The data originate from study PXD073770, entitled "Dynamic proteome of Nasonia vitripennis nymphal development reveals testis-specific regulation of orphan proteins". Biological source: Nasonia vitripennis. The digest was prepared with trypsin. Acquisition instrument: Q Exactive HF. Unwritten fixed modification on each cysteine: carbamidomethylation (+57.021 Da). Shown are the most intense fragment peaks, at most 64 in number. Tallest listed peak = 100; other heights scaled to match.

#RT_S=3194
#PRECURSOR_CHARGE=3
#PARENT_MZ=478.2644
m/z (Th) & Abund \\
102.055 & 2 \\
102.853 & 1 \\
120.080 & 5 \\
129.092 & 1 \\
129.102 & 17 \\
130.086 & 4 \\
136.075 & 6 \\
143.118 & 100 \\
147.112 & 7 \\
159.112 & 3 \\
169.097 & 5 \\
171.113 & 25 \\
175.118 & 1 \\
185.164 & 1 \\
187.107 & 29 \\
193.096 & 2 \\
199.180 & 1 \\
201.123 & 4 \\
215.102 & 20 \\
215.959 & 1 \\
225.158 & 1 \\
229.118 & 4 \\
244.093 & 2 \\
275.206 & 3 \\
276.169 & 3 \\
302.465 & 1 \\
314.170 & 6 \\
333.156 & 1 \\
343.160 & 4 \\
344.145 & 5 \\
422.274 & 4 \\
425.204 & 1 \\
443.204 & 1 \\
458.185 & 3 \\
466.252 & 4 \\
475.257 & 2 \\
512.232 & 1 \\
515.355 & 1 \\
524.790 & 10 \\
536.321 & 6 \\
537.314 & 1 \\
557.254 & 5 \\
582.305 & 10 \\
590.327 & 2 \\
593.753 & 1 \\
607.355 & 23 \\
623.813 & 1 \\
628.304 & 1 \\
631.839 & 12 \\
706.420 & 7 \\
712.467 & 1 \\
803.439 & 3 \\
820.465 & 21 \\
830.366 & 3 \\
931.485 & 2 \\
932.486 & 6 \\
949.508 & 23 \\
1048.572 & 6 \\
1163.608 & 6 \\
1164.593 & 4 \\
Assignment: GIVDVENVANFKK (very strong, 99%)
Modifications: none
Elemental formula: C64H105N17O20
Calculated monoisotopic mass: 1431.7722 Da
Share of listed intensity explained: 88%
Source protein: Alpha-1,4 glucan phosphorylase (100117812, A0A7M7H8P1)
Residues: 18-30
Species: Nasonia vitripennis
Observed mass: 1431.771 Da
Stretches of unproven order: G1-I2
Ions assigned:
ion	m/z
imm E	102.055
imm F	120.080
y1-H2O	129.102
y1-NH3	130.086
a2	143.118
y1	147.112
b2	171.113
internal VD-CO	187.107
internal VE-CO	201.123
internal VD	215.102
internal VE	229.118
internal EN	244.093
y2	275.206
internal FK	276.169
internal VDV	314.170
internal ANF	333.156
internal VEN	343.160
internal DVE	344.145
y3	422.274
internal DVEN	458.185
y8-H2O²⁺	466.252
y8²⁺	475.257
y9²⁺	524.790
y4	536.321
y10²⁺	582.305
y5-NH3	590.327
y5	607.355
y11²⁺	631.839
y6	706.420
y7-NH3	803.439
y7	820.465
y8-NH3	932.486
y8	949.508
y9	1048.572
y10	1163.608